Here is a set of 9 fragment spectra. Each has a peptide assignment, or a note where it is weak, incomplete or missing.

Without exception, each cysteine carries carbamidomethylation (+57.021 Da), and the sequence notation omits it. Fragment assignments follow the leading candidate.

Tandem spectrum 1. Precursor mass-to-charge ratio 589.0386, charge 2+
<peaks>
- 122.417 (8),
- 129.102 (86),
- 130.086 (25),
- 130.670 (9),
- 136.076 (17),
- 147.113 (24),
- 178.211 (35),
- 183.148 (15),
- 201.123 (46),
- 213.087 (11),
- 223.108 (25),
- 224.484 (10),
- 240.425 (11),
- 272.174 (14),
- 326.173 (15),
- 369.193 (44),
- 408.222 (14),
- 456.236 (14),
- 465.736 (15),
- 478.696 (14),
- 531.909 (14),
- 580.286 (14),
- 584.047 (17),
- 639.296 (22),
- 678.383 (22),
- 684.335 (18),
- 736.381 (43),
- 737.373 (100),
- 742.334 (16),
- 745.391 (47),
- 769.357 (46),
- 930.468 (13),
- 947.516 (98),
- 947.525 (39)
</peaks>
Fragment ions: no ion series assigned
Likeliest peptide: unassigned

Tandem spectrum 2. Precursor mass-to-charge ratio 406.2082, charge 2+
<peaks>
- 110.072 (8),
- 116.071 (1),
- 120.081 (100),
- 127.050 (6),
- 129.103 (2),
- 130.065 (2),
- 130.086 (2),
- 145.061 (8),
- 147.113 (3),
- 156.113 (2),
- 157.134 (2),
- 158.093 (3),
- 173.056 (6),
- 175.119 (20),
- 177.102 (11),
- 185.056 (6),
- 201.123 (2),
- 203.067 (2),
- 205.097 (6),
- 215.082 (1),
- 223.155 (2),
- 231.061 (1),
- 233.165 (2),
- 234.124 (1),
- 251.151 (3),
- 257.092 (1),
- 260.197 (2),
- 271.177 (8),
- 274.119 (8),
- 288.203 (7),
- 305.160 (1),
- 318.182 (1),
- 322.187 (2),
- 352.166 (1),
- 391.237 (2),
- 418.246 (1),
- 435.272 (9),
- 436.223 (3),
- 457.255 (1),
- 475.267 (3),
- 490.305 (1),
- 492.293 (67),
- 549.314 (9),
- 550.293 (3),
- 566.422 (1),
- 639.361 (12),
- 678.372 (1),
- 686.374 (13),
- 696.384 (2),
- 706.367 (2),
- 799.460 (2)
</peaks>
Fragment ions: 175.119 is y1 +R, 288.203 is y2 +I, 435.272 is y3 +F, 492.293 is y4 +G, 639.361 is y5 +F, 696.384 is y6 +G, 173.056 is b2 +DG, 158.093 is y1-NH3, 271.177 is y2-NH3, 418.246 is y3-NH3, 475.267 is y4-NH3, 145.061 is a2, 177.102 is int(GF-CO), 205.097 is int(GF), 318.182 is int(GFI), 352.166 is int(FGF), 120.081 is Imm-F
Likeliest peptide: DGFGFIR
Confidence: very likely
Molecular formula: C38H54N10O10; Calculated mass: 810.4024 Da; Error: -0.7 ppm

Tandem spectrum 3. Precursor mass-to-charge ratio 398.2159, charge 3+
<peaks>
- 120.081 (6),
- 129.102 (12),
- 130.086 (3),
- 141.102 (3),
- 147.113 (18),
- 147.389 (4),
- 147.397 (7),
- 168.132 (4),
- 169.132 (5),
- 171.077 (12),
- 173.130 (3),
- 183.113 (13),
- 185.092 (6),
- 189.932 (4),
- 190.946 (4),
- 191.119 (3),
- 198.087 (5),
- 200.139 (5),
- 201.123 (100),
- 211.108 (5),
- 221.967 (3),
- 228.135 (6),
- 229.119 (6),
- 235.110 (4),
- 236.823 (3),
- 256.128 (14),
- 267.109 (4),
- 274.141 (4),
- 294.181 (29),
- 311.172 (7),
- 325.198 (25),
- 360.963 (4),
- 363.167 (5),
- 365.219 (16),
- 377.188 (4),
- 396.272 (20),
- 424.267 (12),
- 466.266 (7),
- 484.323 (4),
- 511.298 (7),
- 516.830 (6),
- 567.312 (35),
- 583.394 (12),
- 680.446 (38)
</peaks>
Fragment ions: no ion series assigned
Likeliest peptide: no peptide assigned

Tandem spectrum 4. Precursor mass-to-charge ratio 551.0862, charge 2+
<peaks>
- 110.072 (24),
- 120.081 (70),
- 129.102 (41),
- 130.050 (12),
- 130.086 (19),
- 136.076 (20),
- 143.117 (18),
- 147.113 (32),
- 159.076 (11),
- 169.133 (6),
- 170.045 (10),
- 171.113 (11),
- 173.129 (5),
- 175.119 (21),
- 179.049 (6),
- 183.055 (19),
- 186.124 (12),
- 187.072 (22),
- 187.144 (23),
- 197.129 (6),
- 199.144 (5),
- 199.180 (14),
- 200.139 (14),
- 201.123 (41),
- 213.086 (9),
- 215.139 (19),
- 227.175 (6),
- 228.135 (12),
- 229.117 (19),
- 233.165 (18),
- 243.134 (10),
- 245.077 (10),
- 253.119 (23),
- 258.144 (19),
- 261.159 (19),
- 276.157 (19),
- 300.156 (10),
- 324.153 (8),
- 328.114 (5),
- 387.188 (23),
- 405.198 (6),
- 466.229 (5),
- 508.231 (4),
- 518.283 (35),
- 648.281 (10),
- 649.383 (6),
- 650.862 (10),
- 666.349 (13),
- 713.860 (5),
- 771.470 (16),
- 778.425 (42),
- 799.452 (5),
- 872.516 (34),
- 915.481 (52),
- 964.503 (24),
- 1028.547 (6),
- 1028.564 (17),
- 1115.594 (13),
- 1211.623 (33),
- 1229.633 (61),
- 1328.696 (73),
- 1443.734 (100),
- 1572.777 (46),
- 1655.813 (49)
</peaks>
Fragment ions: no ion series assigned
Likeliest peptide: none found

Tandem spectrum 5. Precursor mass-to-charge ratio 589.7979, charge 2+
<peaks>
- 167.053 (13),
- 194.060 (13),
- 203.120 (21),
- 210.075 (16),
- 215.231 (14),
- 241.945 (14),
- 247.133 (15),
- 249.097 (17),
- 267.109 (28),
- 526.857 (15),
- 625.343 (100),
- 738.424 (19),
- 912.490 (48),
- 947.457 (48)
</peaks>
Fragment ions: 625.343 is y6, 738.424 is y7 +L, 912.490 is y9 +SS, 267.109 is b2 +EH, 249.097 is b2-H2O
Likeliest peptide: EHSSLPAAPNR
Confidence: very likely
Molecular formula: C49H79N17O17; Calculated mass: 1177.5840 Da; Error: -2.3 ppm

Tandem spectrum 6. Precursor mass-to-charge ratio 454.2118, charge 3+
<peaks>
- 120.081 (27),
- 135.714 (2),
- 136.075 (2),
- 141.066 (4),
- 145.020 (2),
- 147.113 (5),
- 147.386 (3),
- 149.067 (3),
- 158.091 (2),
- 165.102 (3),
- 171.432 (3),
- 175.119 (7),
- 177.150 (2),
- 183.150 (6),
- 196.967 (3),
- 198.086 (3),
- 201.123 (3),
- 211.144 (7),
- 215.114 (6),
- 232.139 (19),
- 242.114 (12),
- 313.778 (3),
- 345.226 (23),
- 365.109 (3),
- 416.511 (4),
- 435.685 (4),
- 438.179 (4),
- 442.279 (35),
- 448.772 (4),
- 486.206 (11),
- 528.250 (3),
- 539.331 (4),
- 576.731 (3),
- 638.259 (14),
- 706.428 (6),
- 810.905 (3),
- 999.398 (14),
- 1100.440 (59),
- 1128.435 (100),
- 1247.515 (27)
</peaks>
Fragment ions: no ion series assigned
Likeliest peptide: unassigned

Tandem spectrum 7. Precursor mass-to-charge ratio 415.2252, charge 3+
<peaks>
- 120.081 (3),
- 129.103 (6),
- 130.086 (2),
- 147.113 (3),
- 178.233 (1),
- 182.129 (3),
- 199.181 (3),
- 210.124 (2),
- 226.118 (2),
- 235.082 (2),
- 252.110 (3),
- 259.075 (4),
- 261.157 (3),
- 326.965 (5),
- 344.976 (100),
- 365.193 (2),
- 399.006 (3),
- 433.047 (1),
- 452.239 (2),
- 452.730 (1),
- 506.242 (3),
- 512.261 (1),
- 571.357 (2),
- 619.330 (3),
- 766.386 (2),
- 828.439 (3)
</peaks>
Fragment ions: 147.113 is y1 +K, 261.157 is y2 +N, 506.242 is y4 +NM, 619.330 is y5 +L, 766.386 is y6 +F, 129.103 is y1-H2O, 130.086 is y1-NH3, 199.181 is a2, 120.081 is Imm-F
Likeliest peptide: LLNHFLNMNK
Confidence: very likely
Molecular formula: C56H90N16O14S; Calculated mass: 1242.6543 Da; Error: -0.4 ppm; Taxon: Trichoplusia ni

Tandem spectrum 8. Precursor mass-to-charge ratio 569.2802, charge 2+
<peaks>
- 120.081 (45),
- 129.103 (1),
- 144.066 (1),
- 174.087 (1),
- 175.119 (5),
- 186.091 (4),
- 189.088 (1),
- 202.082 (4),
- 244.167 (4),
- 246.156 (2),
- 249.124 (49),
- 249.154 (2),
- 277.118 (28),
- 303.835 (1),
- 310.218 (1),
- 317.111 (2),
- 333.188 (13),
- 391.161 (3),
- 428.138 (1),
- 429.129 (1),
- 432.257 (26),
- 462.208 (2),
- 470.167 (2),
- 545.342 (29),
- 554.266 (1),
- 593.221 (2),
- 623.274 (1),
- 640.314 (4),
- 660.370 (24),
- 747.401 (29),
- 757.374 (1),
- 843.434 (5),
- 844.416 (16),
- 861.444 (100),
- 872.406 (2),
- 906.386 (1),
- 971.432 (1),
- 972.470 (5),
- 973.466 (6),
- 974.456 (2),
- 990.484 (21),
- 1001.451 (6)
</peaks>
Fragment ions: no ion series assigned
Likeliest peptide: none found

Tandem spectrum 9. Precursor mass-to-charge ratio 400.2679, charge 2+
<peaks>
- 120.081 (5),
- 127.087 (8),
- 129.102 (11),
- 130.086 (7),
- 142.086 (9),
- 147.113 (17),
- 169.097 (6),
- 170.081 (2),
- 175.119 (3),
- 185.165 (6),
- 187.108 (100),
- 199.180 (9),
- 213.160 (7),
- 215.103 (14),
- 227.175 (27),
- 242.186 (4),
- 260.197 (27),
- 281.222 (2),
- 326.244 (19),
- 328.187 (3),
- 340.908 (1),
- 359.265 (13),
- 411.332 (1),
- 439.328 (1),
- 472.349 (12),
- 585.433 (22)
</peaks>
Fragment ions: 147.113 is y1 +K, 260.197 is y2 +L, 359.265 is y3 +V, 472.349 is y4 +L, 585.433 is y5 +L, 215.103 is b2 +DV, 328.187 is b3 +L, 129.102 is y1-H2O, 130.086 is y1-NH3, 242.186 is y2-H2O, 187.108 is a2, 185.165 is int(VL-CO), 199.180 is int(LL-CO), 213.160 is int(VL), 227.175 is int(LL), 326.244 is int(VLL), 439.328 is int(LLVL)
Likeliest peptide: DVLLVLK
Confidence: toss-up
Close rivals: DVILVLK (toss-up)
I/L variants: identical fragment masses.

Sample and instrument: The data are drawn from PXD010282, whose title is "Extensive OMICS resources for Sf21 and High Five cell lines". The study covers Spodoptera frugiperda and Trichoplusia ni. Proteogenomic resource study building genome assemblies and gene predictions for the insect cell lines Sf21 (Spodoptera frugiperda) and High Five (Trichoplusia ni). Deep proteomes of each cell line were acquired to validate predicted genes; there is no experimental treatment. The digestion used trypsin. Where isotope peaks gave a fragment's charge, it was converted to its singly charged m/z.